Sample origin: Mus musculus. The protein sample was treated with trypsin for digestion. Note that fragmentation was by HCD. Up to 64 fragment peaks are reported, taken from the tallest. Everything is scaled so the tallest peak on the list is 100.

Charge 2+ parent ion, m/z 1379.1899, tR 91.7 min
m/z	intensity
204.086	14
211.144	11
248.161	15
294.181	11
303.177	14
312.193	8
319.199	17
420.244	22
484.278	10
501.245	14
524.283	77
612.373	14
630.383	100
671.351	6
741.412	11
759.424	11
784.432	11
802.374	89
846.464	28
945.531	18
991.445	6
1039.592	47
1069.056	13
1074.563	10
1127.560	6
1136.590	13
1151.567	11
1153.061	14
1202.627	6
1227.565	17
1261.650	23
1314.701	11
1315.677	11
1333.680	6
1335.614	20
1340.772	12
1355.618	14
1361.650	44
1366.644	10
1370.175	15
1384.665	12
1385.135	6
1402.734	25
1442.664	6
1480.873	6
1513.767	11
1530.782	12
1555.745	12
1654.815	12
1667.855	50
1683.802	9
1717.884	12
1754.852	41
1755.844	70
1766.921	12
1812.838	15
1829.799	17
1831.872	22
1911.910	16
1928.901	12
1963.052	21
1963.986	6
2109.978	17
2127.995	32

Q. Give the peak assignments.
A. 211.144 internal PL, 248.161 y2, 294.181 internal PLT-H2O, 312.193 internal PLT, 319.199 y3, 420.244 y4, 484.278 internal PLTAT, 612.373 y6-H2O, 630.383 y6, 741.412 y7-H2O, 759.424 y7, 846.464 y8, 945.531 y9, 991.445 b9, 1069.056 y20++, 1074.563 y10, 1202.627 y11, 1227.565 b11, 1355.618 b12, 1370.175 precursor-H2O++, 1402.734 y13, 1442.664 b13, 1513.767 y14-NH3, 1530.782 y14, 1555.745 b14, 1667.855 y15, 1683.802 b15, 1766.921 y16, 1812.838 b16, 1911.910 b17, 1963.052 y18, 2109.978 b19-H2O, 2127.995 b19

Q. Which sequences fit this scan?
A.
#1 TFQEDSSPVVHQSLQEVSEPLTATK (secure)

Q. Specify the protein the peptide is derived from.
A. Tyrosine-protein phosphatase non-receptor type 14 (Ptpn14, Q62130), residues 608 to 632; number of other genes with the same peptide: 1.

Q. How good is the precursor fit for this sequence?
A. With a calculated m/z of 1379.1825, the error comes to +5.4 ppm.